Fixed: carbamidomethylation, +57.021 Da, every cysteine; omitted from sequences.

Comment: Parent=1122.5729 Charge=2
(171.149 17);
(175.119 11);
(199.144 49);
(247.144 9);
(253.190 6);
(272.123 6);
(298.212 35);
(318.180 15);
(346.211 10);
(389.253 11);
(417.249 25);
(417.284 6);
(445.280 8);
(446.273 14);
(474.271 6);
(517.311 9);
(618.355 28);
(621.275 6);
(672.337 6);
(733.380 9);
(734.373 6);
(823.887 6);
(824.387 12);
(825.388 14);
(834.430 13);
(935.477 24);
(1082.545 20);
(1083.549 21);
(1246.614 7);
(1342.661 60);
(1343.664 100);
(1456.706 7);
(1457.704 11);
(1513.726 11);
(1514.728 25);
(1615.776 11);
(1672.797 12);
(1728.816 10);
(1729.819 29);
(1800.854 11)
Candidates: {"VVVFAGGTGNPYFTTDTAGTLR": 0.99}
Modifications: none
Formula: C101H154N26O32
Theoretical neutral mass: 2243.1222 Da
Precursor mass error: +4.0 ppm
Share of listed intensity explained: 62%
Observed mass: 2243.131 Da
Residues the ladder does not order: G6-T8, P11-Y12, T20-L21
Fragment ions:
(171.149 17) "a2";
(175.119 11) "y1";
(199.144 49) "b2";
(247.144 9) "internal-VF";
(253.190 6) "?";
(272.123 6) "?";
(298.212 35) "b3";
(318.180 15) "internal-VFA";
(346.211 10) "internal-VVF";
(389.253 11) "y3";
(417.249 25) "internal-VVFA";
(417.284 6) "a4";
(445.280 8) "b4";
(446.273 14) "y4";
(474.271 6) "?";
(517.311 9) "y5";
(618.355 28) "y6";
(621.275 6) "?";
(672.337 6) "?";
(733.380 9) "y7";
(734.373 6) "?";
(823.887 6) "?";
(824.387 12) "?";
(825.388 14) "?";
(834.430 13) "y8";
(935.477 24) "y9";
(1082.545 20) "y10";
(1083.549 21) "y10 iso1";
(1246.614 7) "?";
(1342.661 60) "y12";
(1343.664 100) "?";
(1456.706 7) "y13";
(1457.704 11) "y13 iso1";
(1513.726 11) "y14";
(1514.728 25) "?";
(1615.776 11) "?";
(1672.797 12) "?";
(1728.816 10) "y17";
(1729.819 29) "?";
(1800.854 11) "?"

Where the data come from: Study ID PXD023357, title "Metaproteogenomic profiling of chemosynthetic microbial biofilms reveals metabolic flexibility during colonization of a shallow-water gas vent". Sample details: organism: microbial mat metagenome (Epsilon- and Gammaproteobacteria); material: filamentous microbial biofilm; setting: shallow-water marine gas vent, about 3 m depth; extract: total protein, Laemmli buffer and urea, in-gel trypsin digest; method: label-free nanoLC-MS/MS, C18, Q Exactive HF, data-dependent acquisition. Digested with trypsin.